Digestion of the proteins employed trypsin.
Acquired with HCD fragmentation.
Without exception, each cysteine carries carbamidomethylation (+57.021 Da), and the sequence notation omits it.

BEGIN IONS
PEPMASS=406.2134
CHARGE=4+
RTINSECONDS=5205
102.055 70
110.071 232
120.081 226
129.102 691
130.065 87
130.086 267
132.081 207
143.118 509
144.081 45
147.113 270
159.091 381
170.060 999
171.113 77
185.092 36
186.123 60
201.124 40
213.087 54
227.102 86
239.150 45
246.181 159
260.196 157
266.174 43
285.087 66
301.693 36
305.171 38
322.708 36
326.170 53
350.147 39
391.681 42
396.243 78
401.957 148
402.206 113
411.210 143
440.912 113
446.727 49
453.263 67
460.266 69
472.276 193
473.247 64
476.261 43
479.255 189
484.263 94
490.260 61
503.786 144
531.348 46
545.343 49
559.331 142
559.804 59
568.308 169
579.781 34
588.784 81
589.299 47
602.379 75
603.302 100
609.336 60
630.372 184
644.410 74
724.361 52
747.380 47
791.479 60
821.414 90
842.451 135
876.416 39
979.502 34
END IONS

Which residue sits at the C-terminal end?
That is lysine (K).

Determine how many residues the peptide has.
13 amino acid residues.

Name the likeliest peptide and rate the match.
WDGKETNFVREIK
Est. probability: 0.99
Close rivals: -

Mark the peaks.
y1 147.113
y2 260.196
y4 545.343
y5 644.410
y5^2+ 322.708
y6 791.479
y6^2+ 396.243
y7^2+ 453.263
y8^2+ 503.786
y9^2+ 568.308
y11^3+ 440.912
y12^3+ 479.255
y1-18 129.102
y1-17 130.086
prec-17^4+ 401.957
E immonium 102.055
F immonium 120.081
W immonium 159.091
prec-17^4+ isotope 402.206

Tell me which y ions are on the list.
y1, y2, y4, y5, y6, y7, y8, y9, y11 and y12.